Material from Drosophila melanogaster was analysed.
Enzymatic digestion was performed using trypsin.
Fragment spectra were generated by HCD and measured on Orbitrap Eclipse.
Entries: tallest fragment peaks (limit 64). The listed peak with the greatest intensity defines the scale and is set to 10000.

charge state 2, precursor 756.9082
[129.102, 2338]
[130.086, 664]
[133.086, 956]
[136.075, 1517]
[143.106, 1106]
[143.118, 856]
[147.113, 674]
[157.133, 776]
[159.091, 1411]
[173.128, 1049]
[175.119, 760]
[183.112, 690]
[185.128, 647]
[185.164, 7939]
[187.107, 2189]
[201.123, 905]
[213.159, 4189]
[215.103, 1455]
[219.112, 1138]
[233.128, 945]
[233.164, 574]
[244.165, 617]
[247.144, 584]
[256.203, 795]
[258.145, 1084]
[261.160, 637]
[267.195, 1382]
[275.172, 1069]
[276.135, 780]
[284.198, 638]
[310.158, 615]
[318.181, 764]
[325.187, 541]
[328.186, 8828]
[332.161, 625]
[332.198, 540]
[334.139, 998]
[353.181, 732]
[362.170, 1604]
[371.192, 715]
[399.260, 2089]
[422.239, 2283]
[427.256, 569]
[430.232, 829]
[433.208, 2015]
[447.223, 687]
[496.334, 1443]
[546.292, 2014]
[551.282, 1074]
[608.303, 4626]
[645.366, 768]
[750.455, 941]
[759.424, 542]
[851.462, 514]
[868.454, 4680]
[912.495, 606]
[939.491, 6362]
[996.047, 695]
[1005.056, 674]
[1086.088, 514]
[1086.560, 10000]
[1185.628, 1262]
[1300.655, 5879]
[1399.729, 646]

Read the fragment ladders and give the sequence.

A neutral mass of 1511.802 Da follows from the precursor at m/z 756.9082 with charge 2+.

y series, C-terminal end first, starting from the mass of water plus a proton (19.018):
y1 147.113: +128.095 = K
y2 275.172: +128.059 = Q
y3 422.239: +147.067 = F
y4 551.282: +129.043 = E
y5 608.303: +57.021 = G
y7 868.454: +260.151 = a gap, perhaps F + L/I
y8 939.491: +71.037 = A
y9 1086.560: +147.069 = F
y10 1185.628: +99.068 = V
y11 1300.655: +115.027 = D
y12 1399.729: +99.074 = V
Intact peptide (MH+) less the final y ion: 113.08 = L/I

b ladder from the N-terminus, baseline proton = 1.007:
b2 213.159: +212.152 = a gap, perhaps L/I + V
b3 328.186: +115.027 = D
b4 427.256: +99.070 = V
b6 645.366: +218.110 = a gap, perhaps A + F

That gives LVDVFA(260.151 Da)GEFQK; these steps do not settle the rest. Read L as L or I.

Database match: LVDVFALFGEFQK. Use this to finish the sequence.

- LF: calculated 260.152, observed 260.151
Its calculated mass is 1511.802 Da, and the precursor gives 1511.802.

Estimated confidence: 0.99
Marked peaks: 129.10: y1-18, 130.09: y1-17, 147.11: y1, 157.13: internal-AL-28, 185.13: internal-AL, 185.16: a2, 187.11: internal-VD-28, 213.16: b2, 215.10: internal-VD, 219.11: internal-FA, 233.16: internal-LF-28, 247.14: internal-VF, 258.15: y2-17, 261.16: internal-LF, 275.17: y2, 276.14: internal-FQ, 318.18: internal-VFA, 328.19: b3, 332.20: internal-FAL, 334.14: internal-FGE, 362.17: internal-DVF, 399.26: a4, 422.24: y3, 427.26: b4, 433.21: internal-DVFA, 447.22: internal-LFGE, 551.28: y4, 608.30: y5, 645.37: b6, 868.45: y7, 939.49: y8, 1086.56: y9, 1185.63: y10, 1300.66: y11, 1399.73: y12